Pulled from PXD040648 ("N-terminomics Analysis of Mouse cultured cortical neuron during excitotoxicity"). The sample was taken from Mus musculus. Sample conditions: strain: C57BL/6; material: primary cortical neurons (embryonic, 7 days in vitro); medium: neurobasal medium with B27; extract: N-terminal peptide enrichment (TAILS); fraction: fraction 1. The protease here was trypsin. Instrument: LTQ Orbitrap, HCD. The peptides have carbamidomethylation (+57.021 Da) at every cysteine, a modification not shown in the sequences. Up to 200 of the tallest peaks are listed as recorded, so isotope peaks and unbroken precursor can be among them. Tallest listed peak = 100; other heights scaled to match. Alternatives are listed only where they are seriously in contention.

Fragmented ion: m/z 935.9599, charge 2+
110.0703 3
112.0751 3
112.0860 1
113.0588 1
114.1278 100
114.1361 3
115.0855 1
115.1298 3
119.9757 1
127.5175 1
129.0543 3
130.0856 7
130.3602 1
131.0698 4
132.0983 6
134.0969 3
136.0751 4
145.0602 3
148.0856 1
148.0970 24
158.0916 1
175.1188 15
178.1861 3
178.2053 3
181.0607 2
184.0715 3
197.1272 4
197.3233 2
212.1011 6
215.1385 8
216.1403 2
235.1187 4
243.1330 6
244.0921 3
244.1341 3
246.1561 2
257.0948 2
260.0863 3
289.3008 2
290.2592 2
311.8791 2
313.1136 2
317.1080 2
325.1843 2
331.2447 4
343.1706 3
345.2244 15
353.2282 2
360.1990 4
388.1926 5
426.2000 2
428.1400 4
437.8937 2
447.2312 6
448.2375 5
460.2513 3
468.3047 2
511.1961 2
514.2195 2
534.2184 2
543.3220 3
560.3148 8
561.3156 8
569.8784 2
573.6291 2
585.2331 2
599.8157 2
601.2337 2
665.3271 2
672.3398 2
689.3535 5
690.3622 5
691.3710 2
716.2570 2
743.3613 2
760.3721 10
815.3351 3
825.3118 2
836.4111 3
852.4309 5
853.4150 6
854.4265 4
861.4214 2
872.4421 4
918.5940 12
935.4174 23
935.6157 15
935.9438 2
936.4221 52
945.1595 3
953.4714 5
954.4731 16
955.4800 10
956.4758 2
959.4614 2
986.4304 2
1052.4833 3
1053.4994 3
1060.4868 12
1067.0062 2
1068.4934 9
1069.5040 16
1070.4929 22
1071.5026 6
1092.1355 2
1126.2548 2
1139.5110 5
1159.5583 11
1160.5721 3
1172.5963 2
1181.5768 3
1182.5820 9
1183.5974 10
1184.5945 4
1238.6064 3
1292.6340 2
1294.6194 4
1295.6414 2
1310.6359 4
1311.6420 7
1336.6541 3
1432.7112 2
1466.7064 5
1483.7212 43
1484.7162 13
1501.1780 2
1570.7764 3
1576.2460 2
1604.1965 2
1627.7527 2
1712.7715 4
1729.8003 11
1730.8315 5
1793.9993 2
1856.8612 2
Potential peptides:
1. [Dimethyl]-IMDPNIVGNEHYDVAR (good, 90%)
Calculated monoisotopic mass: 1869.9043 Da; Error: +0.5 ppm; Matched intensity: 33%; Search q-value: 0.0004; From protein: ATP synthase F(1) complex catalytic subunit beta, mitochondrial (Atp5f1b, P56480)
Assigned peaks: 175.12 [y1]; 246.16 [y2]; 345.22 [y3]; 460.25 [y4]; 760.37 [y6]; 1060.49 [y9]; 1159.56 [y10]; 1483.72 [y13]; 1729.80 [y15]; 388.19 [b3]; 158.09 [y1-NH3]; 986.43 [y8-NH3]; 1466.71 [y13-NH3]; 1712.77 [y15-NH3]; 114.13 [a1]; 360.20 [a3]; 325.18 [internal PNI]; 110.07 [imm. H]; 112.09 [imm. R-NH3]; 136.08 [imm. Y]; 115.13 [a1 iso1]; 1484.72 [y13 iso1]